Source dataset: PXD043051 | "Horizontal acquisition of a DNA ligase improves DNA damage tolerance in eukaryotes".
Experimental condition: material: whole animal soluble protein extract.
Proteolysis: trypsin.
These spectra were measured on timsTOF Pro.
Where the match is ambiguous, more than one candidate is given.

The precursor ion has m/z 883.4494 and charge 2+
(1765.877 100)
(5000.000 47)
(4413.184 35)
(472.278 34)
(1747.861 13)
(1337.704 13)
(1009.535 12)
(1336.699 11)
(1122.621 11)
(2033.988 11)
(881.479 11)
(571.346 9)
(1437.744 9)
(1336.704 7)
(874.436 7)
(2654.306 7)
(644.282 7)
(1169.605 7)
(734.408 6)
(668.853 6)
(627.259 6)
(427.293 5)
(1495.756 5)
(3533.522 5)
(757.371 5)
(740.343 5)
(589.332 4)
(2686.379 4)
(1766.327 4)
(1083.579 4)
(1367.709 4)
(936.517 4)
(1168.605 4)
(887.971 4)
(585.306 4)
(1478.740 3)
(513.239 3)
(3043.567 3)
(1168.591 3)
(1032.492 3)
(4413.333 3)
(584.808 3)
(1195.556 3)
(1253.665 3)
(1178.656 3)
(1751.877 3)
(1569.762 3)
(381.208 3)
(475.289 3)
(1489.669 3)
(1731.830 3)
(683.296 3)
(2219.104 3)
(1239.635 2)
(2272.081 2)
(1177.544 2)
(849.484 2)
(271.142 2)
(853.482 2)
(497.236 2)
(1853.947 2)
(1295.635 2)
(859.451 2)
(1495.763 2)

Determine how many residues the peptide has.
Number of residues: 15.

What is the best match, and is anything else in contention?
NGVQNMLQFYVPEVK [99%]

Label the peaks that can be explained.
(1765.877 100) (?)
(5000.000 47) (?)
(4413.184 35) (?)
(472.278 34) (y(4)+)
(1747.861 13) (?)
(1337.704 13) (?)
(1009.535 12) (y(8)+)
(1336.699 11) (?)
(1122.621 11) (y(9)+)
(2033.988 11) (?)
(881.479 11) (y(7)+)
(571.346 9) (y(5)+)
(1437.744 9) (?)
(1336.704 7) (?)
(874.436 7) (parent-H2O++)
(2654.306 7) (?)
(644.282 7) (b(6)+)
(1169.605 7) (?)
(734.408 6) (y(6)+)
(668.853 6) (?)
(627.259 6) (b(6)-NH3+)
(427.293 5) (?)
(1495.756 5) (?)
(3533.522 5) (?)
(757.371 5) (b(7)+)
(740.343 5) (b(7)-NH3+)
(589.332 4) (?)
(2686.379 4) (?)
(1766.327 4) (?)
(1083.579 4) (?)
(1367.709 4) (y(11)+)
(936.517 4) (?)
(1168.605 4) (?)
(887.971 4) (?)
(585.306 4) (?)
(1478.740 3) (y(12)-NH3+)
(513.239 3) (b(5)+)
(3043.567 3) (?)
(1168.591 3) (?)
(1032.492 3) (b(9)+)
(4413.333 3) (?)
(584.808 3) (?)
(1195.556 3) (b(10)+)
(1253.665 3) (y(10)+)
(1178.656 3) (?)
(1751.877 3) (?)
(1569.762 3) (?)
(381.208 3) (?)
(475.289 3) (?)
(1489.669 3) (?)
(1731.830 3) (?)
(683.296 3) (?)
(2219.104 3) (?)
(1239.635 2) (?)
(2272.081 2) (?)
(1177.544 2) (b(10)-H2O+)
(849.484 2) (?)
(271.142 2) (b(3)+)
(853.482 2) (?)
(497.236 2) (?)
(1853.947 2) (?)
(1295.635 2) (?)
(859.451 2) (?)
(1495.763 2) (y(12)+)

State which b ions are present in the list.
b3, b5, b6, b7, b9 and b10.

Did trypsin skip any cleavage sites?
Missed cleavages: none.

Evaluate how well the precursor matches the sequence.
The mass error is -1.5 ppm, as the calculated m/z is 883.4507.